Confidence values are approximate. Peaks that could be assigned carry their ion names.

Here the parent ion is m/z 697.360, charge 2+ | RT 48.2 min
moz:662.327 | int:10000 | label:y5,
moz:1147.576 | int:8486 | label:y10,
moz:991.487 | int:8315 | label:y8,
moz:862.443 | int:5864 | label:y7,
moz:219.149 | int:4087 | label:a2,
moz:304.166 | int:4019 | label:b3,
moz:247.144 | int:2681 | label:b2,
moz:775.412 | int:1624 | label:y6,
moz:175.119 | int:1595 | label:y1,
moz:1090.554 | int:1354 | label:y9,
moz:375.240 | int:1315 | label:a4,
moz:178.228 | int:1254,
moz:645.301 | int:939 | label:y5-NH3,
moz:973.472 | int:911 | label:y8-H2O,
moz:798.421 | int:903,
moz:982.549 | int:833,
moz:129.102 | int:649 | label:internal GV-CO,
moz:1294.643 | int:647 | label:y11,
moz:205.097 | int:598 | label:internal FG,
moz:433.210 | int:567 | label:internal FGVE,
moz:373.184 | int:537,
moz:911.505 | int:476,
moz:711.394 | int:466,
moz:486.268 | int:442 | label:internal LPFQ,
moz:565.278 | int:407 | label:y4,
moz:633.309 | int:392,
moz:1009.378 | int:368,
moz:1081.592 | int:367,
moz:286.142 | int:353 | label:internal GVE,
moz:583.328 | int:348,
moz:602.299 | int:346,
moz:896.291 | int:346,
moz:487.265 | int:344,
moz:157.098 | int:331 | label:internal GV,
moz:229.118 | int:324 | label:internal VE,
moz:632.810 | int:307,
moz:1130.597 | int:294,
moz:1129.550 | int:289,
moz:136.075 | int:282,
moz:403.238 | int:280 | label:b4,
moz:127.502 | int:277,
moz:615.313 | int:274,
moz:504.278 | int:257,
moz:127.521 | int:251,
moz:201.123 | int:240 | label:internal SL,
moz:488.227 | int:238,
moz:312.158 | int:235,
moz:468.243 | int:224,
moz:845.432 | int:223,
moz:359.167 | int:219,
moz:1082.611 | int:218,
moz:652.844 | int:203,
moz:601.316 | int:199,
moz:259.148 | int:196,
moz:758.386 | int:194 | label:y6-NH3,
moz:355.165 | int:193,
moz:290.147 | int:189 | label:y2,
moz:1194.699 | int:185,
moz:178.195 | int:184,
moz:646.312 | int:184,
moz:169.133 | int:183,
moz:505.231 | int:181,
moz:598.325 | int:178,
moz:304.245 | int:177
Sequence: VFGVESLPFQDR
Certainty: 99%
Modifications: none
Elemental formula: C64H96N16O19
Explained intensity: 82%
Bond coverage: 10 of 11
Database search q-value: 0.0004
Source protein: Uncharacterized protein (I4F81_006962, A0ACC3C373)
Protein positions: 268-279
Neutral mass: 1392.705 Da
Order not fixed by the main ion series: F9-Q10

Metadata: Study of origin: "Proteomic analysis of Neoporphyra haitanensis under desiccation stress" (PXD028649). Sample origin: Pyropia haitanensis. Sample conditions: material: thalli; treatment: desiccation to 5% relative water content. enzyme=trypsin. Setup: Orbitrap Fusion Lumos, HCD.